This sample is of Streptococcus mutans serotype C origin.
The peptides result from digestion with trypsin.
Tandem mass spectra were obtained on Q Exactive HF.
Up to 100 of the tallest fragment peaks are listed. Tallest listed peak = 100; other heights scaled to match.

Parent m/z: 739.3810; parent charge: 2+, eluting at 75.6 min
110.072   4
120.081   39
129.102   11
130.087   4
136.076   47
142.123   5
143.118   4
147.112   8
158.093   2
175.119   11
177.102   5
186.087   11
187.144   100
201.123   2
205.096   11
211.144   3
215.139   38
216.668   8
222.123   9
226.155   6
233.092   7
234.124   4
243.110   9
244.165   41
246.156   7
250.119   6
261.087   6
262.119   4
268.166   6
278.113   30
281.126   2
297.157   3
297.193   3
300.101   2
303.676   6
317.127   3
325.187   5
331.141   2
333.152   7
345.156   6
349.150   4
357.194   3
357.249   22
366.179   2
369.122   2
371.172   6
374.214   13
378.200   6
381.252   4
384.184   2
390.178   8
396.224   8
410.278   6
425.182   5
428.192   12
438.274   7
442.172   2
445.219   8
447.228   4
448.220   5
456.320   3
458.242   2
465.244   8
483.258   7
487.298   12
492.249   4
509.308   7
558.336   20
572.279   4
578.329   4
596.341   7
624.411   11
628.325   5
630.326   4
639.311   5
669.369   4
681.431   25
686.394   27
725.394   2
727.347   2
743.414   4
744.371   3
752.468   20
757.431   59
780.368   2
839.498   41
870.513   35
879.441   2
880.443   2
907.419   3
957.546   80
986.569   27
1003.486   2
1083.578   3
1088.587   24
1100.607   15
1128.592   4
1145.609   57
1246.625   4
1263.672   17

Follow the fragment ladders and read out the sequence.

The precursor at m/z 739.3810, charge 2+, has a neutral mass of 1476.747 Da.

y ladder, read from the C-terminal end, beginning with water plus a proton (19.018):
y1 175.119: +156.101 = R
y2 246.156: +71.037 = A
y3 374.214: +128.058 = Q
y4 487.298: +113.084 = L/I
y5 558.336: +71.038 = A
y6 686.394: +128.058 = Q
y7 757.431: +71.037 = A
y8 870.513: +113.082 = L/I
y9 957.546: +87.033 = S
y10 1088.587: +131.041 = M
y11 1145.609: +57.022 = G
Intact peptide (MH+) less the final y ion: 332.15 = an unassigned stretch

b fragments, read from the N-terminus, starting with one proton (1.007):
b2 205.096: +204.089 = a gap that may be F + G (this step gives no order)
b3 333.152: +128.056 = Q
b4 390.178: +57.026 = G

Together the steps give [gap 204.089]QGMSLAQALQAR, with each open stretch written as its mass. L is written for L/I.

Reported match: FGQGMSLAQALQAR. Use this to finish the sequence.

- FG: calculated 204.090, observed 204.089
Its calculated mass is 1476.751 Da, and the precursor gives 1476.747.

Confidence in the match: 0.99
Peak assignments:
mz,ion
120.081,immonium F
158.093,y_1-NH3
175.119,y_1
177.102,a_2
205.096,b_2
243.110,int GQG
246.156,y_2
317.127,int QGM
333.152,b_3
374.214,y_3
390.178,b_4
487.298,y_4
558.336,y_5
669.369,y_6-NH3
686.394,y_6
757.431,y_7
870.513,y_8
957.546,y_9
1088.587,y_10
1128.592,y_11-NH3
1145.609,y_11